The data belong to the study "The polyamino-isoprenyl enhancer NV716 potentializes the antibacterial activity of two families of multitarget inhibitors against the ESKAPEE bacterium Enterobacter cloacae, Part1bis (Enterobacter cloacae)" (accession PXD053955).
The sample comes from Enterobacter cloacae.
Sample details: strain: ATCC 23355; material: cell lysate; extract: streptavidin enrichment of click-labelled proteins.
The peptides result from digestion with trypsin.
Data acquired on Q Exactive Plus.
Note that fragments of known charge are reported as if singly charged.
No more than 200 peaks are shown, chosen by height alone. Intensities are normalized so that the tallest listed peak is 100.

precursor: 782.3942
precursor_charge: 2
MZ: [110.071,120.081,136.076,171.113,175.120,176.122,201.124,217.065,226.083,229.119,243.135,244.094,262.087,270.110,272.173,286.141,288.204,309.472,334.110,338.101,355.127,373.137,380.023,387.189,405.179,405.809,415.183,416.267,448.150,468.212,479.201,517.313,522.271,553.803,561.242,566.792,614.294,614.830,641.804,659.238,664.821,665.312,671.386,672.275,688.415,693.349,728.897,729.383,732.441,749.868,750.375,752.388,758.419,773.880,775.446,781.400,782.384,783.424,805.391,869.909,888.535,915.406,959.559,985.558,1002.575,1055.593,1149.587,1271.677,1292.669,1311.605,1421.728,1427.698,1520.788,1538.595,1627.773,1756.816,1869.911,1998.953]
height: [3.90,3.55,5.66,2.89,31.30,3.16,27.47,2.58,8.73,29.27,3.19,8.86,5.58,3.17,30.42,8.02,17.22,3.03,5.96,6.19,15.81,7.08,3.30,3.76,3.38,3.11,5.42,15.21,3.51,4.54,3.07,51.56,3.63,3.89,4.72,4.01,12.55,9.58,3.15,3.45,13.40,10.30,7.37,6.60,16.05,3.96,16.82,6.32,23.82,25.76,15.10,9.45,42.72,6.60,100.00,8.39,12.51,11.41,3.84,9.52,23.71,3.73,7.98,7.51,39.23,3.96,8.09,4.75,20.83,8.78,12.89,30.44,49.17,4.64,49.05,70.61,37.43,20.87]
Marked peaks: 175.12 = y1+, 288.20 = y2+, 416.27 = y3+, 517.31 = y4+, 688.42 = y5+, 775.45 = y6+, 888.54 = y7+, 1002.58 = y8+, 229.12 = b2+, 286.14 = b3+, 415.18 = b4+, 671.39 = y5-NH3+, 758.42 = y6-NH3+, 985.56 = y8-NH3+, 566.79 = y9-NH3++, 1271.68 = y11-CH4SO+, 659.24 = b6-NH3+, 201.12 = a2+, 387.19 = a4+, 773.88 = precursor-NH3++, 262.09 = internal-M[Oxidation]N, 334.11 = internal-GEM[Oxidation], 448.15 = internal-GEM[Oxidation]N, 176.12 = y1+ 13C
Best hit: VEGEM[Oxidation]NLSK[Carbamyl]TQLR 90%
Elemental formula: C63H110N20O24S; Error: +1.0 ppm; Share of listed intensity explained: 41%; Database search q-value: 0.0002; Protein's organism: Enterobacter cloacae; Precursor neutral mass: 1562.774 Da; Stretches of unproven order: V1-E2